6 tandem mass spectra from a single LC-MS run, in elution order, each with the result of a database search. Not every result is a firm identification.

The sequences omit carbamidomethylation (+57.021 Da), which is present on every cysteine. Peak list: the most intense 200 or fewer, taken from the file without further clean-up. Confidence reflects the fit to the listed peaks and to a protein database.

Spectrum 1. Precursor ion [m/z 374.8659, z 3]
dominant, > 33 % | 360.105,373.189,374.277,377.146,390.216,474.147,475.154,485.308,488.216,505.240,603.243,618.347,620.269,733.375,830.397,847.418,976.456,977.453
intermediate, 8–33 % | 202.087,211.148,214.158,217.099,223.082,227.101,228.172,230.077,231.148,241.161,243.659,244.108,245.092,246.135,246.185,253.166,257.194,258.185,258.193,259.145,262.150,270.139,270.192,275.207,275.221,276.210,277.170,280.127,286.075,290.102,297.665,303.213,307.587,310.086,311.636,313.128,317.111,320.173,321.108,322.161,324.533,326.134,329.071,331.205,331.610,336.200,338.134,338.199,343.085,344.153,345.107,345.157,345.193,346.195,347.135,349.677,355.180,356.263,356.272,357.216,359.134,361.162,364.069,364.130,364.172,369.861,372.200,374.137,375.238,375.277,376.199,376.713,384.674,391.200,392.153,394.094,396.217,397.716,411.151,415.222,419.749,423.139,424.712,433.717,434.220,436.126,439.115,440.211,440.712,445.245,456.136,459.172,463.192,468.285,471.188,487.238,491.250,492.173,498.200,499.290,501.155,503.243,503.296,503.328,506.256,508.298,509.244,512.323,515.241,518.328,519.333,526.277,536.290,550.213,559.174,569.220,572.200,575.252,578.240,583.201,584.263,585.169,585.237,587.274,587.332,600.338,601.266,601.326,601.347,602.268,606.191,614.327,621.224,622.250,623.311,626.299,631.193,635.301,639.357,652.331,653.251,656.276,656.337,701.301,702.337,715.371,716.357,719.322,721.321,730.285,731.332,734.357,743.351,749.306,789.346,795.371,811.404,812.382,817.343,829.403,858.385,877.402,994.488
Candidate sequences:
- KFNDDEVKK: 99%
Elemental formula: C49H79N13O17; Monoisotopic mass: 1121.5717 Da; Bond coverage: 7 of 8; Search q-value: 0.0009
Annotated peaks:
733.38: y6
847.42: y7
620.27: b5
505.24: b4
485.31: y4-H2O
830.40: y7-NH3
360.11: int(DDE)
488.22: b4-NH3
603.24: b5-NH3
618.35: y5
373.19: b3-NH3
377.15: int(FND)
390.22: b3
474.15: int(NDDE)
503.33: y4
994.49: y8
275.21: y2
345.11: int(NDD)
357.22: int(EVK)
372.20: b3-H2O
721.32: a6
259.15: b2-NH3
492.17: int(FNDD)
716.36: y6-NH3
258.19: y2-NH3
601.33: y5-NH3
459.17: int(DDEV)
600.34: y5-H2O
715.37: y6-H2O
829.40: y7-H2O
749.31: b6
487.24: b4-H2O

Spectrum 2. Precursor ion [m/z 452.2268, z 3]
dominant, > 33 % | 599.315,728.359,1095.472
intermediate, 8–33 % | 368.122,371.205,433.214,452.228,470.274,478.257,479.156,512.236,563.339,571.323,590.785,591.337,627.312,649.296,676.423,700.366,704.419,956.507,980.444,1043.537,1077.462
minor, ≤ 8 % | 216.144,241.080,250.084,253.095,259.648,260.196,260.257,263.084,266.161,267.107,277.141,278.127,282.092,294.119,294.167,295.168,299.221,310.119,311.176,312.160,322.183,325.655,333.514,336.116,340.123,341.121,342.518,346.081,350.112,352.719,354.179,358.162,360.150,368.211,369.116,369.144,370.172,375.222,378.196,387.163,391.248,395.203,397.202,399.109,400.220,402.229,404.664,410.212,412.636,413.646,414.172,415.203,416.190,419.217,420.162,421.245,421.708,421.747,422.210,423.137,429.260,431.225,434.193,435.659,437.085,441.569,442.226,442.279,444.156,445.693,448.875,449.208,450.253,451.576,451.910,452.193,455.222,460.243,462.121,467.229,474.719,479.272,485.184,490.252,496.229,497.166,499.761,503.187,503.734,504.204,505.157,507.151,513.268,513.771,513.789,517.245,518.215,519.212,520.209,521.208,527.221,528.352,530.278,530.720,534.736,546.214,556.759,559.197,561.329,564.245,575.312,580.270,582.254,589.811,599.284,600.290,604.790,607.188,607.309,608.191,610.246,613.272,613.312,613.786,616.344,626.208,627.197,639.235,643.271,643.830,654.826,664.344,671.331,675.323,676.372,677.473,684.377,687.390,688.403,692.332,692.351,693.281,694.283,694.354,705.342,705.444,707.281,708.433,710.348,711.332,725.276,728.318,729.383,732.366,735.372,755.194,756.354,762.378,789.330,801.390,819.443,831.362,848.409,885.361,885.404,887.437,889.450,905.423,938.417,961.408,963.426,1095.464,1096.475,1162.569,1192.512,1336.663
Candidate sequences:
- RVDVEEHDDIK: 99%
Elemental formula: C56H91N17O22; Monoisotopic mass: 1353.6525 Da; Bond coverage: 8 of 10; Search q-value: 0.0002
Annotated peaks:
1095.47: b9
728.36: b6
599.32: b5
371.21: b3
980.44: b8
700.37: a6
571.32: a5
470.27: b4
433.21: b7^2
1077.46: b9-H2O
452.23: prec^3
627.31: y5
368.12: int(HDD)
590.79: y10-H2O^2
490.25: y4
497.17: int(EHDD)
710.35: b6-H2O
756.35: y6
711.33: b6-NH3
253.10: int(HD)
963.43: b8-NH3
354.18: b3-NH3
375.22: y3
260.20: y2
442.28: a4
1096.48: b9 iso1
358.16: int(VEE)
370.17: y6-NH3^2
604.79: b10^2
885.40: y7
434.19: y7-H2O^2

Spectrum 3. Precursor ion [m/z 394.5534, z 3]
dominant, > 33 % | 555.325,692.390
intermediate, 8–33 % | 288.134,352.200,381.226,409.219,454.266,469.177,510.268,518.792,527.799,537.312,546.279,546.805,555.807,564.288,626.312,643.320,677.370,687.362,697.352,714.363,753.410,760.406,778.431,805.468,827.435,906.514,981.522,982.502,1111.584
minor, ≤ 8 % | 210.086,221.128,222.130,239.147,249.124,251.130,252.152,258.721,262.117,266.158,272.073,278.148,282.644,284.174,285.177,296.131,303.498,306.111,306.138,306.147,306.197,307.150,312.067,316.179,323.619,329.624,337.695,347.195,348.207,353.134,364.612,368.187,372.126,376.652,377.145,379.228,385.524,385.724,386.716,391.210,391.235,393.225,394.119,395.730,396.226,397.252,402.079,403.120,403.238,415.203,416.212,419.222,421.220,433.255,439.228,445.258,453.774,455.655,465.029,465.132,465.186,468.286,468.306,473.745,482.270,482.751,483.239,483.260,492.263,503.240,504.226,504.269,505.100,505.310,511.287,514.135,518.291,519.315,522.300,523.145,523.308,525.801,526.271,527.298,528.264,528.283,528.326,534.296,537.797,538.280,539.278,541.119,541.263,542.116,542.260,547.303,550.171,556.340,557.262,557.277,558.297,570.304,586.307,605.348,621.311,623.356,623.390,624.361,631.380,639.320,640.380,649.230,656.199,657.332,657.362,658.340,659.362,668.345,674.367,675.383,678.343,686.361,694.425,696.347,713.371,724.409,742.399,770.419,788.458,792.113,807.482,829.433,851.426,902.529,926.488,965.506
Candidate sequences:
- AGFTLHSAIHK: 99%
Elemental formula: C54H84N16O14; Monoisotopic mass: 1180.6353 Da; Bond coverage: 9 of 10; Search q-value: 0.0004
Annotated peaks:
692.39: y6
555.33: y5
805.47: y7
537.31: y5-H2O
906.51: y8
555.81: y10^2
409.22: int(LHSA)
288.13: int(GFT-H2O)
546.81: y10-H2O^2
714.36: b7
352.20: int(TLH)
518.79: y9-NH3^2
439.23: int(TLHS)
518.29: y9-H2O^2
527.30: y9^2
284.17: y2
547.30: y10-H2O^2 iso1
337.70: y6-H2O^2
397.25: y3
306.15: int(GFT)
686.36: a7
403.24: y7^2
468.29: y4
674.37: y6-H2O
696.35: b7-H2O

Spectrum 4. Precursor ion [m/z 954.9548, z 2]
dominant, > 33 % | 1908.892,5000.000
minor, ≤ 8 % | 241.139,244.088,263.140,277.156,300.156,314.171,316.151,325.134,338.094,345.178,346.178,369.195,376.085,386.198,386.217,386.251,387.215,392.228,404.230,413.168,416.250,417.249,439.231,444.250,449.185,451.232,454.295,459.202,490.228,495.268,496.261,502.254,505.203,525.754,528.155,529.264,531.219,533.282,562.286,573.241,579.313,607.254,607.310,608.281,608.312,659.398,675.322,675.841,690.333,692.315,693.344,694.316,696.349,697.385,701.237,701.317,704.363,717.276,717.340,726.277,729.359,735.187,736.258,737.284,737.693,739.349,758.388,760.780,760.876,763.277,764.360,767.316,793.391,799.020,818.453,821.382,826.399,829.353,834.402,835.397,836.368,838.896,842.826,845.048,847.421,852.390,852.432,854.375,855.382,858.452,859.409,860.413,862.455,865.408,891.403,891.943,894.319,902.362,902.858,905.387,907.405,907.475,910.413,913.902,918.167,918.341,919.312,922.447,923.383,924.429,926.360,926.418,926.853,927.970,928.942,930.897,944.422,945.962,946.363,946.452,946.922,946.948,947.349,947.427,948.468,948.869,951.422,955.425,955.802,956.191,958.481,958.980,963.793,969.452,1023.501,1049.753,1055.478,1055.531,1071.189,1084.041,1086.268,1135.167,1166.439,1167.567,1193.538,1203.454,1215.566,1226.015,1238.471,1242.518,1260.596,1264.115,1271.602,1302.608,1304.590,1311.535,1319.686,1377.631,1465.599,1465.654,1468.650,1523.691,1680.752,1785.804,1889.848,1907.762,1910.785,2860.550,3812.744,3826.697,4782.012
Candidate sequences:
- KTDVYSCPVYYFPNR: 90%
Elemental formula: C88H125N21O25S; Monoisotopic mass: 1907.8876 Da; Bond coverage: 10 of 14; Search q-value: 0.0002
Annotated peaks:
1908.89: prec
1055.53: y8
696.35: y5
854.38: b7
1215.57: y9
1302.61: y10
444.25: b4
855.38: b7 iso1
533.28: y4
859.41: y6
1465.65: y11
579.31: a5
860.41: y6 iso1
386.22: y3
345.18: b3
607.31: b5
608.28: y9^2
946.45: prec-NH3^2
416.25: a4
958.48: y7
525.75: b9^2
369.20: y3-NH3
346.18: b3 iso1
836.37: b7-H2O
951.42: b8
1523.69: b12
417.25: a4 iso1
945.96: prec-H2O^2

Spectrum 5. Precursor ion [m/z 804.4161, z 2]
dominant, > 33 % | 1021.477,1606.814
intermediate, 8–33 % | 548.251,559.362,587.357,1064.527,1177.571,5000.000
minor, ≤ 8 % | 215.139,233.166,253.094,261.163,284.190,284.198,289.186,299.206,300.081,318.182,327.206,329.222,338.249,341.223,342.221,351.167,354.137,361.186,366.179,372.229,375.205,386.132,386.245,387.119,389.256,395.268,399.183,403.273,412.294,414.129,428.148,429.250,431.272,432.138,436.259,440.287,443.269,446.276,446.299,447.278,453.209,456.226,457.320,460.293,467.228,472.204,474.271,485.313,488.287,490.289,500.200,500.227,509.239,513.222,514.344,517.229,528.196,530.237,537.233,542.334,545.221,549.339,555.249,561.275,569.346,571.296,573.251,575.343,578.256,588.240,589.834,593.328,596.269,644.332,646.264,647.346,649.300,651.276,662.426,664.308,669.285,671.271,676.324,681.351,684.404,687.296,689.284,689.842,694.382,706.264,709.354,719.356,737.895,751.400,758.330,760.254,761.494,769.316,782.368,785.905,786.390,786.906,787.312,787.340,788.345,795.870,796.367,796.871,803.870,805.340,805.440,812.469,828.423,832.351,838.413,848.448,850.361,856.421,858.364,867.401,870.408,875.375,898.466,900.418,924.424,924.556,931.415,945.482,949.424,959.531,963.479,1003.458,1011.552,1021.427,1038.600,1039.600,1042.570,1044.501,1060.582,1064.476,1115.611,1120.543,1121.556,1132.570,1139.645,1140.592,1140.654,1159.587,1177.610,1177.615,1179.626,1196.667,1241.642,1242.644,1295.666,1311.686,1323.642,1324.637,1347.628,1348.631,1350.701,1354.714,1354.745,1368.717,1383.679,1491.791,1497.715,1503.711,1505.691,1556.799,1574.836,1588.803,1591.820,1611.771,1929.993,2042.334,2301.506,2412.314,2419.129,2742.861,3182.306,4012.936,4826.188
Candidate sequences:
- GLLFGVPGAFTPGCSK: 65%
- GILFGVPGAFTPGCSK: 35%
I/L variants: identical fragment masses.
Annotated peaks for the leading candidate:
1021.48: y10
559.36: a6
548.25: y5
587.36: b6
1177.57: y12
796.37: y7
488.29: b5
569.35: b6-H2O
460.29: a5
649.30: y6
1003.46: y10-H2O
1324.64: y13
1120.54: y11
924.42: y9
867.40: y8
284.20: b3
530.24: y5-H2O
318.18: int(LFG)
812.47: b9
403.27: a4
1060.58: b11
1121.56: y11 iso1
684.40: b7
431.27: b4
1042.57: b11-H2O
959.53: b10
719.36: y14^2

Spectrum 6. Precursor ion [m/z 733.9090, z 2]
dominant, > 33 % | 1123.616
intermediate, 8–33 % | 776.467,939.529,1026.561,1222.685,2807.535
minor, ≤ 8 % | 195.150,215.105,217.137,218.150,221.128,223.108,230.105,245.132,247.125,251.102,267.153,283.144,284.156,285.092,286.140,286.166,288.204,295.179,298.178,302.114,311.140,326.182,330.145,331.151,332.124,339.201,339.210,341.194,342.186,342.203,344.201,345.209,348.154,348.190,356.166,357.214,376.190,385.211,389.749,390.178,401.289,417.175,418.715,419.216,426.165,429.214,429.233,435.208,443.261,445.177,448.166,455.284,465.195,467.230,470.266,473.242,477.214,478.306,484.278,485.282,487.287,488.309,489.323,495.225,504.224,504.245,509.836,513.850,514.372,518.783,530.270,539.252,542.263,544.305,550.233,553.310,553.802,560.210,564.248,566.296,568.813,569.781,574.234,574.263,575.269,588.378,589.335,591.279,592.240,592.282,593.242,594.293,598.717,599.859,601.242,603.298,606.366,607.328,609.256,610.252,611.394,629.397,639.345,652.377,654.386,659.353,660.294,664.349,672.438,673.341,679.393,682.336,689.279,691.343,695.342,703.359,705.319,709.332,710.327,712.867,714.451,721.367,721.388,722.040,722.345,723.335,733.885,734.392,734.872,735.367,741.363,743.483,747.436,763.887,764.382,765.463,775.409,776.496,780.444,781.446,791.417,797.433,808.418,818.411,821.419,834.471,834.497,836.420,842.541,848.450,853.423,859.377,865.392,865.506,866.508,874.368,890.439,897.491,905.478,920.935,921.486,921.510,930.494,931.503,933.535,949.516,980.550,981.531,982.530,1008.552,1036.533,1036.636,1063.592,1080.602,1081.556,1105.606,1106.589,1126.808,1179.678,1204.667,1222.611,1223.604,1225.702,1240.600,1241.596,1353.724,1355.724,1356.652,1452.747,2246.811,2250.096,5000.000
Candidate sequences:
- LMVPSYFDLIIR: 99%
Elemental formula: C70H111N15O17S; Monoisotopic mass: 1465.8003 Da; Bond coverage: 10 of 11; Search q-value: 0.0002
Annotated peaks:
1123.62: y9
1026.56: y8
1222.69: y10
776.47: y6
939.53: y7
245.13: b2
629.40: y5
514.37: y4
217.14: a2
610.25: int(PSYFD)
723.34: int(PSYFDL)
1008.55: y8-H2O
348.15: int(PSY)
1106.59: y9-NH3
495.23: int(PSYF)
401.29: y3
344.20: b3
1204.67: y10-H2O
426.17: int(YFD)
376.19: int(FDL)
455.28: int(DLII)
1105.61: y9-H2O
539.25: int(YFDL)
470.27: y7^2
330.15: int(PSY-H2O)
553.31: y9-H2O^2
673.34: b6-H2O
288.20: y2
223.11: int(SY-CO)
1353.72: y11
251.10: int(SY)
283.14: int(YF-CO)
611.39: y5-H2O
691.34: b6
311.14: int(YF)
553.80: y9-NH3^2
342.20: int(DLI)
Probably co-isolated: VDAVVDTIYDLLK [z=2] - b2 215.11, b3 286.14, b4 385.21, b5 484.28, y4 488.31, y7 865.51

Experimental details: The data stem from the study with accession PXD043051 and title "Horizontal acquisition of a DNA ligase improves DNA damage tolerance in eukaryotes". Taxonomy: Adineta vaga. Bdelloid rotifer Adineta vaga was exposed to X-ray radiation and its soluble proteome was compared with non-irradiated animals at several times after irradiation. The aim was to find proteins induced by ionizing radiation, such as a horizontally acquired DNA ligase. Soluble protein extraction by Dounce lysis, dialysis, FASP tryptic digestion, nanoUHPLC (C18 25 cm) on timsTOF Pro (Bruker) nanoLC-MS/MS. Sample details: material: whole animal soluble protein extract. The peptides come from proteins digested with trypsin. The mass spectrometer was timsTOF Pro.